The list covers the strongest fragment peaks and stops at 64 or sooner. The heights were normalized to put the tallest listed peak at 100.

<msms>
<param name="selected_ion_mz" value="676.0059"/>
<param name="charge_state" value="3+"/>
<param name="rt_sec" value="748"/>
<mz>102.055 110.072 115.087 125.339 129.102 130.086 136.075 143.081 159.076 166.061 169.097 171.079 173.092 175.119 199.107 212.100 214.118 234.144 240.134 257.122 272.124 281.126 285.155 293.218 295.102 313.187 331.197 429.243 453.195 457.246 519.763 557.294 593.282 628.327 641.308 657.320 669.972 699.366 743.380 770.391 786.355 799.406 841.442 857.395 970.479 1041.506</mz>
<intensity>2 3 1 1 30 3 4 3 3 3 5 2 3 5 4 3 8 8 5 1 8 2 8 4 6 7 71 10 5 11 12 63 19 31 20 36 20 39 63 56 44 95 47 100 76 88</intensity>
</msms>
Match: KADAAAEEAKAEAAAAPEPSK
How sure: high
Monoisotopic mass: 2025.0015 Da
Error: -2.8 ppm
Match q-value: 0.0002
Source protein: DUF3593 domain-containing protein (CHLRE_08g376450v5, A0A2K3DHQ9)
Position in protein: 119-139
Measured neutral mass: 2024.996 Da
Residues the ladder does not order: K1-A5, A6-E7, P17-E18, S20-K21
Interpreted peaks: y2 = 234.144, y3 = 331.197, y5 = 557.294, y6 = 628.327, y7 = 699.366, y8 = 770.391, y9 = 841.442, y10 = 970.479, y11 = 1041.506, b5 = 457.246, b7 = 657.320, b8 = 786.355, b9 = 857.395, b12 2+ = 593.282, y1-H2O = 129.102, y1-NH3 = 130.086, y3-H2O = 313.187, b11-H2O 2+ = 519.763, a5 = 429.243, internal-AA-CO = 115.087, internal-AA = 143.081, internal-AP = 169.097, internal-AAA = 214.118, internal-AAP = 240.134, internal-AAE = 272.124, internal-AAAA = 285.155, immonium E = 102.055

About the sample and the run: The analysed material came from Chlamydomonas reinhardtii. The sample: material: cells, membrane-enriched pellet; treatment: UV-B; time: 16 h; medium: High Salt Medium. Enzyme used for proteolysis: trypsin. The experiment used Q Exactive HF as its mass spectrometer.